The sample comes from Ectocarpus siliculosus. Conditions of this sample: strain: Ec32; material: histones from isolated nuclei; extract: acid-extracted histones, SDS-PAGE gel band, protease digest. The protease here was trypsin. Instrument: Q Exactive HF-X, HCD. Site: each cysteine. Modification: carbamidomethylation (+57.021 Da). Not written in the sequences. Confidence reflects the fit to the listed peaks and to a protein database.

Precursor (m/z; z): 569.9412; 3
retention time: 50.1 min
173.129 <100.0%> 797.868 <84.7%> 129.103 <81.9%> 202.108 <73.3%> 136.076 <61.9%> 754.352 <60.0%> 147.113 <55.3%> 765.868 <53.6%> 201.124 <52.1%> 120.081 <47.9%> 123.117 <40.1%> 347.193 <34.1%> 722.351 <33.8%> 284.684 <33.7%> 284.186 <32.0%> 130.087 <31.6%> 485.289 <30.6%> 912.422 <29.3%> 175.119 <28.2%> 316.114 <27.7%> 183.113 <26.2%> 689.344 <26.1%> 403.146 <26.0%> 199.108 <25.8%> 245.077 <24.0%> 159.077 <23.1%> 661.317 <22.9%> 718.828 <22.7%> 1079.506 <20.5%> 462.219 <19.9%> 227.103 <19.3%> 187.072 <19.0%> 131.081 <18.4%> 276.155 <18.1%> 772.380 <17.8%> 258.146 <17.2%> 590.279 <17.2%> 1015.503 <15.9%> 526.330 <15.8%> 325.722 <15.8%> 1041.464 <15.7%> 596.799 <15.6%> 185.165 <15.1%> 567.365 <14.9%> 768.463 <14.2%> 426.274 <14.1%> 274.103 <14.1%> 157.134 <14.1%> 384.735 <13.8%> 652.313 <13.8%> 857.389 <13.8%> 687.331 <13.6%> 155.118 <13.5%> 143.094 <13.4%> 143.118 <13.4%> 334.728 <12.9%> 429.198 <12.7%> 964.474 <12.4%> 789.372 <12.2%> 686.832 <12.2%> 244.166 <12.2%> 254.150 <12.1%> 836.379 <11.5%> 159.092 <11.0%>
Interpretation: LSADEIDKM(ox)VQDAEK
Match confidence: 99%
Molecular formula: C70H118N18O29S
Monoisotopic mass: 1706.8033 Da
Bonds covered: 14 of 14
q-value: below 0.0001
Organism: Ectocarpus siliculosus
Observed mass: 1706.802 Da
Order not shown by the fragments: none
Labelled peaks:
173.129 <100.0%>[a(2)] 797.868 <84.7%>[y(14)++] 129.103 <81.9%>[y(1)-H2O] 202.108 <73.3%>[?] 136.076 <61.9%>[?] 754.352 <60.0%>[y(13)++] 147.113 <55.3%>[y(1)] 765.868 <53.6%>[y(14)-CH4SO++] 201.124 <52.1%>[b(2)] 120.081 <47.9%>[?] 123.117 <40.1%>[?] 347.193 <34.1%>[y(3)] 722.351 <33.8%>[y(13)-CH4SO++] 284.684 <33.7%>[?] 284.186 <32.0%>[?] 130.087 <31.6%>[y(1)-NH3] 485.289 <30.6%>[?] 912.422 <29.3%>[?] 175.119 <28.2%>[?] 316.114 <27.7%>[ADE internal] 183.113 <26.2%>[b(2)-H2O] 689.344 <26.1%>[y(6)] 403.146 <26.0%>[SADE internal] 199.108 <25.8%>[?] 245.077 <24.0%>[?] 159.077 <23.1%>[?] 661.317 <22.9%>[y(11)++] 718.828 <22.7%>[y(12)++] 1079.506 <20.5%>[y(9)] 462.219 <19.9%>[y(4)] 227.103 <19.3%>[?] 187.072 <19.0%>[?] 131.081 <18.4%>[?] 276.155 <18.1%>[y(2)] 772.380 <17.8%>[y(7)-CH4SO] 258.146 <17.2%>[y(2)-H2O] 590.279 <17.2%>[y(5)] 1015.503 <15.9%>[y(9)-CH4SO] 526.330 <15.8%>[?] 325.722 <15.8%>[?] 1041.464 <15.7%>[?] 596.799 <15.6%>[y(10)++] 185.165 <15.1%>[?] 567.365 <14.9%>[?] 768.463 <14.2%>[?] 426.274 <14.1%>[?] 274.103 <14.1%>[SAD internal] 157.134 <14.1%>[?] 384.735 <13.8%>[?] 652.313 <13.8%>[y(11)-H2O++] 857.389 <13.8%>[?] 687.331 <13.6%>[y(12)-CH4SO++ M+1] 155.118 <13.5%>[?] 143.094 <13.4%>[?] 143.118 <13.4%>[?] 334.728 <12.9%>[?] 429.198 <12.7%>[ADEI internal] 964.474 <12.4%>[y(8)] 789.372 <12.2%>[?] 686.832 <12.2%>[y(12)-CH4SO++] 244.166 <12.2%>[a(3)] 254.150 <12.1%>[b(3)-H2O] 836.379 <11.5%>[y(7)] 159.092 <11.0%>[?]